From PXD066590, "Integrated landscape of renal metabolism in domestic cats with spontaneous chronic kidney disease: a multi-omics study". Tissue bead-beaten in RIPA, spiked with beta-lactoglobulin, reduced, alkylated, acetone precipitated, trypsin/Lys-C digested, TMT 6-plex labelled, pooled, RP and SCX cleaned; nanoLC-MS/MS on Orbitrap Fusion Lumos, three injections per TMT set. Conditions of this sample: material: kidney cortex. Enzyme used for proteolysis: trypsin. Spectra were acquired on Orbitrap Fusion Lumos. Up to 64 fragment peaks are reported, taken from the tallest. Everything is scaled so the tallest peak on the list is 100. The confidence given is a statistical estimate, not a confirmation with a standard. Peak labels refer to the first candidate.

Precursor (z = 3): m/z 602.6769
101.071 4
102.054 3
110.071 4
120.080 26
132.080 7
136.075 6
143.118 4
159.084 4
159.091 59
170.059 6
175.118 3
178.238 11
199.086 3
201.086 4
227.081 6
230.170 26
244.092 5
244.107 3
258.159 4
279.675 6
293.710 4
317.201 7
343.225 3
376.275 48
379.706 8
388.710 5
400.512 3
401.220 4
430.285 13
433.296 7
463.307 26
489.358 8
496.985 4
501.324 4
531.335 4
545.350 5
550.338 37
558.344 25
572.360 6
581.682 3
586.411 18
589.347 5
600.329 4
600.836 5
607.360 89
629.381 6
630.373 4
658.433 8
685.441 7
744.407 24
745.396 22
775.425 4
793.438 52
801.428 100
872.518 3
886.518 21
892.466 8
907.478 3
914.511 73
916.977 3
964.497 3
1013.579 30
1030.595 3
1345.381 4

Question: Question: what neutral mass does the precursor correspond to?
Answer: The m/z less the proton mass (1.00728), all multiplied by 3, is 1805.009 Da.

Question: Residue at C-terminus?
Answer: Lysine, K.

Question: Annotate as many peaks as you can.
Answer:
* 376.275 = y1+
* 463.307 = y2+
* 550.338 = y3+
* 607.360 = y4+
* 793.438 = y5+
* 317.201 = b1+
* 430.285 = b2+
* 558.344 = b3+
* 629.381 = b4+
* 744.407 = b5+
* 801.428 = b6+
* 914.511 = b7+
* 1013.579 = b8+
* 589.347 = y4-H2O+
* 775.425 = y5-H2O+
* 388.710 = y5-NH3++
* 886.518 = a7+
* 244.092 = internal-ADG
* 244.107 = internal-WG
* 101.071 = Imm-Q
* 159.091 = Imm-W
* 230.170 = whole tag

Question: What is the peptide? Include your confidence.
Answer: {"[TMT6plex]-SIQADGLVWGSSK[TMT6plex]": 0.99}

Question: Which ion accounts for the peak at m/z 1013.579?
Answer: m/z 1013.579, ion b8+, the first 8 residues (SIQADGLV), charge 1+.